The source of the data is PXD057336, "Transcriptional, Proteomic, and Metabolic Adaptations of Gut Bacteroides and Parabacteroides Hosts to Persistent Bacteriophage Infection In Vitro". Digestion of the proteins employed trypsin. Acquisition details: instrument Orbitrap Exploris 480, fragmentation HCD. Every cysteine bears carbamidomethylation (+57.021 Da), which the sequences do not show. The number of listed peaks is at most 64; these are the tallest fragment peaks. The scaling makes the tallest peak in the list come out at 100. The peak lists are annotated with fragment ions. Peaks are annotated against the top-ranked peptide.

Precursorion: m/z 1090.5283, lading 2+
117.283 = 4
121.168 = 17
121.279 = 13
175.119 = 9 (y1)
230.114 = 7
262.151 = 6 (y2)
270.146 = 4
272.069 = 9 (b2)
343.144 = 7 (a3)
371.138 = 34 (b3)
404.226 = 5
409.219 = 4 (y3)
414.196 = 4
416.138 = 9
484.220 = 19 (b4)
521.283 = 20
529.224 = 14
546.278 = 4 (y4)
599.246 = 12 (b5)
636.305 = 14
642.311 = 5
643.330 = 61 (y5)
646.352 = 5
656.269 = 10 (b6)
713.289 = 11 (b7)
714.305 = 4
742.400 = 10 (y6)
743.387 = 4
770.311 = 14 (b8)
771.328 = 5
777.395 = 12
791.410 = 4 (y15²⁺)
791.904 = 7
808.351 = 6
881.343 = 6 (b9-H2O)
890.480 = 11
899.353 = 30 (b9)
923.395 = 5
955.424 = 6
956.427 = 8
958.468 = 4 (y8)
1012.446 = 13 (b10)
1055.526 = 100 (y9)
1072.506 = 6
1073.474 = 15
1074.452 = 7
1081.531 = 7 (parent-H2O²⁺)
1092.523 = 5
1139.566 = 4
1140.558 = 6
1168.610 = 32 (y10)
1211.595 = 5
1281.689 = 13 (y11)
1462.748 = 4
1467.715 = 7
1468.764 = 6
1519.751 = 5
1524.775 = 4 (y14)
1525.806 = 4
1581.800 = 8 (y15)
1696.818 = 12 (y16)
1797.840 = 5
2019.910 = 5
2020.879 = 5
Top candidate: CQ[Ammonia-loss]VLDGGGEILPSEVPHFSR, 75%